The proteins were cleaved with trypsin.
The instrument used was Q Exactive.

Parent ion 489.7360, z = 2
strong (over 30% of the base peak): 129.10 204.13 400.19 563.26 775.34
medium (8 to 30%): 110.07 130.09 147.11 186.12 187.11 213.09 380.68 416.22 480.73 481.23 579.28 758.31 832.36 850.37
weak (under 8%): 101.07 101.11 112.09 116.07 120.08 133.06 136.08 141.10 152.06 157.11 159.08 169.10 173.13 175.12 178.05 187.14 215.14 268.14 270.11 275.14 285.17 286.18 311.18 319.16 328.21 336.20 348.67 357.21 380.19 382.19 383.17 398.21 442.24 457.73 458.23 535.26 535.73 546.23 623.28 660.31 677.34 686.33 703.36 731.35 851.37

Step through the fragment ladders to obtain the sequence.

Since the precursor at m/z 489.7360 has charge 2+, its neutral mass is 977.457 Da.

y ions in order from the C-terminus, measured from water plus a proton (19.018):
y1 147.11: +128.09 = K
y2 204.13: +57.02 = G
y3 319.16: +115.03 = D
y4 416.22: +97.06 = P
y5 579.28: +163.06 = Y
Remainder from the last y ion to MH+: 399.18 = a stretch of undetermined residues

Reading from the N-terminal end, the b series starts at a proton (1.007):
b2 285.17: +284.16 = possibly Q + R
b3 400.19: +115.02 = D
b4 563.26: +163.07 = Y
b5 660.31: +97.05 = P
b6 775.34: +115.03 = D
b7 832.36: +57.02 = G
End of the b ladder to MH+ - H2O: 128.09 = K

Sequence with mass gaps: (284.16 Da)DYPDGK.

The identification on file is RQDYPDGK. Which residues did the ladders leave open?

- RQ: calculated 284.160, observed 284.16
Calculated mass 977.457 Da; observed 977.457 Da.

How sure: near certain
Ions assigned: 101.07: Imm-Q; 101.11: Imm-K; 112.09: Imm-R-NH3; 129.10: y1-H2O; 130.09: y1-NH3; 136.08: Imm-Y; 147.11: y1; 186.12: y2-H2O; 187.11: y2-NH3; 204.13: y2; 213.09: int PD; 270.11: int PDG; 285.17: b2; 319.16: y3; 382.19: b3-H2O; 383.17: b3-NH3; 398.21: y4-H2O; 400.19: b3; 416.22: y4; 480.73: p-H2O 2+; 481.23: p-NH3 2+; 535.26: a4; 546.23: b4-NH3; 563.26: b4; 579.28: y5; 660.31: b5; 758.31: b6-NH3; 775.34: b6; 832.36: b7